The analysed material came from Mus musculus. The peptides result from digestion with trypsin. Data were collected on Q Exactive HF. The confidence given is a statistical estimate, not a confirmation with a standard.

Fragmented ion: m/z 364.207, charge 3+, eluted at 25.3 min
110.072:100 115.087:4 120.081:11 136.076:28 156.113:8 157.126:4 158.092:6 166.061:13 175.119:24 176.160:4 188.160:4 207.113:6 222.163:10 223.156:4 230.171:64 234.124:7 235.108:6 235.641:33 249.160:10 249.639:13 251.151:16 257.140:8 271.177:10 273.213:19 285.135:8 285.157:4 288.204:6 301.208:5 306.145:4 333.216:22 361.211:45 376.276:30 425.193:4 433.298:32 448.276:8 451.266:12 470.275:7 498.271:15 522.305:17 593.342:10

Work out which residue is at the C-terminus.
R = arginine.

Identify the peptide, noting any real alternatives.
- [TMT6plex]-MHAAYIR	near certain, 99%

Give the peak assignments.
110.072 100 Imm-H
115.087 4 unknown
120.081 11 unknown
136.076 28 Imm-Y
156.113 8 unknown
157.126 4 unknown
158.092 6 y1-NH3
166.061 13 unknown
175.119 24 y1
176.160 4 unknown
188.160 4 unknown
207.113 6 internal AY-CO
222.163 10 unknown
223.156 4 unknown
230.171 64 cleaved tag
234.124 7 unknown
235.108 6 internal AY
235.641 33 unknown
249.160 10 unknown
249.639 13 b2++
251.151 16 unknown
257.140 8 unknown
271.177 10 y2-NH3
273.213 19 unknown
285.135 8 unknown
285.157 4 b3++
288.204 6 y2
301.208 5 unknown
306.145 4 internal AAY
333.216 22 a1
361.211 45 b1
376.276 30 unknown
425.193 4 unknown
433.298 32 unknown
448.276 8 unknown
451.266 12 y3
470.275 7 a2
498.271 15 b2
522.305 17 y4
593.342 10 y5

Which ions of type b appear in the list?
b1, b2 and b3.